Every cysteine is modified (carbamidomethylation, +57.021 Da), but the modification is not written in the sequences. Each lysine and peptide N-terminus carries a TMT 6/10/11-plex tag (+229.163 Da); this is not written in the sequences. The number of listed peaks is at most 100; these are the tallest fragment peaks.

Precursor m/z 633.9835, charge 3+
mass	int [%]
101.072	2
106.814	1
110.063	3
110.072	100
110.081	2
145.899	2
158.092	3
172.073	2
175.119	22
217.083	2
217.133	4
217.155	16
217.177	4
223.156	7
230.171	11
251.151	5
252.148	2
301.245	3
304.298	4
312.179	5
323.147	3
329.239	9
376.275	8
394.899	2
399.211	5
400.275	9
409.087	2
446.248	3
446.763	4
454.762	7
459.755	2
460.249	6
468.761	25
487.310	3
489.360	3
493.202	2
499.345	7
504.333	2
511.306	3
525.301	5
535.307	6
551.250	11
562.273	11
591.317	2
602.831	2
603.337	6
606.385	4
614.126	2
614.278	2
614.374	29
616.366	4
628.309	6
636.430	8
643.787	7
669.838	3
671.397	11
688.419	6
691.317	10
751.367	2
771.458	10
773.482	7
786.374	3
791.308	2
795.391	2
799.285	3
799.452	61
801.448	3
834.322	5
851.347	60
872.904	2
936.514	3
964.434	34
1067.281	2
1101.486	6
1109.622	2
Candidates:
1. VAVDGQHICEYSHR, 0.99
PTMs: only the fixed ones; Formula: C78[13C]4H127N24[15N]O25S; Calculated mass: 1898.9260 Da; Explained intensity: 77%; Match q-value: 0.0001; Source protein: Galectin-5 (Lgals5, P47967); Measured neutral mass: 1898.929 Da; Stretches of unproven order: none
Explained peaks: [(101.072, "immonium Q"), (110.072, "immonium H"), (158.092, "y1-NH3"), (175.119, "y1"), (223.156, "HI-CO internal"), (230.171, "whole tag"), (251.151, "HI internal"), (301.245, "a1"), (312.179, "y2"), (323.147, "GQH internal"), (329.239, "b1"), (399.211, "y3"), (400.275, "b2"), (459.755, "b7-H2O 2+"), (460.249, "b7-NH3 2+"), (468.761, "b7 2+"), (499.345, "b3"), (525.301, "b8 2+"), (551.250, "y8 2+"), (562.273, "y4"), (614.374, "b4"), (628.309, "precursor-NH3 3+"), (643.787, "y10 2+"), (669.838, "b10 2+"), (671.397, "b5"), (691.317, "y5"), (751.367, "b11 2+"), (771.458, "a6"), (786.374, "b12-NH3 2+"), (799.452, "b6"), (834.322, "y6-NH3"), (851.347, "y6"), (936.514, "b7"), (964.434, "y7"), (1101.486, "y8")]

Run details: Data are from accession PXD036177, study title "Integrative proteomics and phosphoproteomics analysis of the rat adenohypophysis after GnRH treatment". The sample analysed here came from Rattus norvegicus. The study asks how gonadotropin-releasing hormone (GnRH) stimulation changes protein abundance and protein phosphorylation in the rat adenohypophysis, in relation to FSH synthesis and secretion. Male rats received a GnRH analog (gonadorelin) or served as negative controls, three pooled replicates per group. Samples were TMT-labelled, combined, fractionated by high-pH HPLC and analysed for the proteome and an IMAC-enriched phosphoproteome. Sample conditions: material: adenohypophysis; multiplexed conditions: negative control and GnRH (gonadorelin) treated. Proteolytic enzyme: trypsin. These are HCD spectra acquired on Q Exactive HF.